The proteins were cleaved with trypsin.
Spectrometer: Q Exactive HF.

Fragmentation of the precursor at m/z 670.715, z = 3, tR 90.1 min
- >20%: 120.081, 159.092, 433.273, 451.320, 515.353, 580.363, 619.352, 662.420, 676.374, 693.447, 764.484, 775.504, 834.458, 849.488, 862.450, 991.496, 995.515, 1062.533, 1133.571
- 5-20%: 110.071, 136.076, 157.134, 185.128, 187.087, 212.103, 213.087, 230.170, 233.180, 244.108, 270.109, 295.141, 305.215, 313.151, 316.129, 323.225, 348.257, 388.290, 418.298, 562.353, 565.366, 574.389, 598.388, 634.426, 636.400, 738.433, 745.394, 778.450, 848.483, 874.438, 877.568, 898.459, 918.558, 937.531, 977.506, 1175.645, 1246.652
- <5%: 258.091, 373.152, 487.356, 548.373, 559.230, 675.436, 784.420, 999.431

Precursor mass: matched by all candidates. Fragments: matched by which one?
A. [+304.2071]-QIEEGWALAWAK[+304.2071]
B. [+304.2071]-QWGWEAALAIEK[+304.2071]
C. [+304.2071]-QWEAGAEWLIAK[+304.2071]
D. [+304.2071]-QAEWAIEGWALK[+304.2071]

Which one? B, [+304.2071]-QWGWEAALAIEK[+304.2071]. b and y ion matches: 2 for A, 13 for B, 3 for C and 2 for D.

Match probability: 0.99
Fragment ions: 451.320 (y1+) | 580.363 (y2+) | 693.447 (y3+) | 764.484 (y4+) | 877.568 (y5+) | 433.273 (b1+) | 619.352 (b2+) | 676.374 (b3+) | 862.450 (b4+) | 991.496 (b5+) | 1062.533 (b6+) | 1133.571 (b7+) | 1246.652 (b8+) | 562.353 (y2-H2O+) | 675.436 (y3-H2O+) | 834.458 (a4+) | 157.134 (AL-CO internal) | 185.128 (AL internal) | 244.108 (WG internal) | 316.129 (WE internal) | 373.152 (GWE internal) | 559.230 (WGWE internal) | 159.092 (imm(W)) | 305.215 (whole tag)